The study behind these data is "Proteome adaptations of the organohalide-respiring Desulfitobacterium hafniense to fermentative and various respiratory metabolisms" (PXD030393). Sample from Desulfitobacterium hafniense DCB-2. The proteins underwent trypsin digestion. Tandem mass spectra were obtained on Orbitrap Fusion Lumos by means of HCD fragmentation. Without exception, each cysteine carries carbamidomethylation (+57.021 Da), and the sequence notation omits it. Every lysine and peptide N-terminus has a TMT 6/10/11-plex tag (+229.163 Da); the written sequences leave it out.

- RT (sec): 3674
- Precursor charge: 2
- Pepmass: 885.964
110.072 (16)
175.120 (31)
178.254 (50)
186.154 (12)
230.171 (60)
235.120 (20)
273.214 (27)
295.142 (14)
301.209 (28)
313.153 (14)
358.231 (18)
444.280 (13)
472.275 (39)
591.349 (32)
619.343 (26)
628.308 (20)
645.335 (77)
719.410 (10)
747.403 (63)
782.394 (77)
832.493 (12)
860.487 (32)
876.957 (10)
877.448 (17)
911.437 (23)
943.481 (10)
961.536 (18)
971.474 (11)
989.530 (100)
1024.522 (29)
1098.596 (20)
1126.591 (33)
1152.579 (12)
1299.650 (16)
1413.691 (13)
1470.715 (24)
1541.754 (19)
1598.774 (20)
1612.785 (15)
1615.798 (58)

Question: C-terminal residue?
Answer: The residue is arginine (R).

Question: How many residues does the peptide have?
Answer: 14 residues in total.

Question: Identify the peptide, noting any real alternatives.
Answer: AGNFQLEHPSQSAR (confidence 99%)

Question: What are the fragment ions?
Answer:
| m/z | ion |
|---|---|
| 110.072 | Imm-H |
| 175.120 | y1 |
| 230.171 | cleaved tag |
| 235.120 | int(HP) |
| 273.214 | a1 |
| 295.142 | int(PSQ-H2O) |
| 301.209 | b1 |
| 313.153 | int(PSQ) |
| 358.231 | b2 |
| 444.280 | a3 |
| 472.275 | b3 |
| 591.349 | a4 |
| 619.343 | b4 |
| 628.308 | y6-NH3 |
| 645.335 | y6 |
| 719.410 | a5 |
| 747.403 | b5 |
| 782.394 | y7 |
| 832.493 | a6 |
| 860.487 | b6 |
| 876.957 | p-H2O(2+) |
| 877.448 | p-NH3(2+) |
| 911.437 | y8 |
| 961.536 | a7 |
| 989.530 | b7 |
| 1024.522 | y9 |
| 1098.596 | a8 |
| 1126.591 | b8 |
| 1152.579 | y10 |
| 1299.650 | y11 |
| 1413.691 | y12 |
| 1470.715 | y13 |